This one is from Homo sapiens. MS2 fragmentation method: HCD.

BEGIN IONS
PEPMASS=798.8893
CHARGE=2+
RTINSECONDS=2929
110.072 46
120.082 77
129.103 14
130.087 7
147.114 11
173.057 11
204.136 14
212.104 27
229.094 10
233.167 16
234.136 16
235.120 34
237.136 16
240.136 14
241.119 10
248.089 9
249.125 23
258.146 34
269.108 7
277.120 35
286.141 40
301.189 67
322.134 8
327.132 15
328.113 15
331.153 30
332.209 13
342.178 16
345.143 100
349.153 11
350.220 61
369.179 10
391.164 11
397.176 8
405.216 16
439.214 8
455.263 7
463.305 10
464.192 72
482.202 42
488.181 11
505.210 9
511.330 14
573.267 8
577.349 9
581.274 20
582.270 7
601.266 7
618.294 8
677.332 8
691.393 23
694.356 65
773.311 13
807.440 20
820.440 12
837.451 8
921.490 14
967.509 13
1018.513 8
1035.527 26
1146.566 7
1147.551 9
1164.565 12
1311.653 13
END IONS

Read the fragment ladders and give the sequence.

The precursor appears at m/z 798.8893 with charge 2+; its neutral mass is 1595.764 Da.

For the y series, read from the C-terminus and start from water plus a proton (19.018):
y2 248.089: +229.071 = a mass that would fit D + N
y3 345.143: +97.054 = P
y4 482.202: +137.059 = H
y5 581.274: +99.072 = V
y6 694.356: +113.082 = L/I
y7 807.440: +113.084 = L/I
y8 921.490: +114.050 = N
y9 1035.527: +114.037 = N
y10 1164.565: +129.038 = E
What remains between the final y ion and the whole peptide (MH+)? 432.21 = an unassigned stretch

b series | from N-terminus | start H+ (1.007):
b2 173.057: +172.050 = a mass that would fit D + G
b3 286.141: +113.084 = L/I

Between the cleavages of b 286.141 and y 1164.565, by the precursor mass: 147.07 = F

The steps fix [172.050]LFENNLLVHP[229.071], where a mass stands for residues that they leave open. Any L could be I.

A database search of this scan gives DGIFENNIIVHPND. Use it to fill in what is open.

The gap of 172.050 is DG, calculated 172.048.
The gap of 229.071 is ND, calculated 229.070.
The peptide's calculated mass is 1595.758 Da.

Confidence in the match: 0.99
Assignments: 110.072 (imm H), 120.082 (imm F), 173.057 (b2), 212.104 (internal PN), 229.094 (internal NN), 235.120 (internal HP), 237.136 (internal VH), 248.089 (y2), 249.125 (internal FE-CO), 258.146 (a3), 277.120 (internal FE), 286.141 (b3), 327.132 (y3-H2O), 328.113 (y3-NH3), 342.178 (internal NNI), 345.143 (y3), 350.220 (internal IVH), 391.164 (internal FEN), 455.263 (internal NNII), 463.305 (internal IIVH), 464.192 (y4-H2O), 482.202 (y4), 505.210 (internal FENN), 581.274 (y5), 677.332 (y6-NH3), 694.356 (y6), 773.311 (b7-NH3), 807.440 (y7), 921.490 (y8), 1035.527 (y9), 1146.566 (y10-H2O), 1147.551 (y10-NH3), 1164.565 (y10)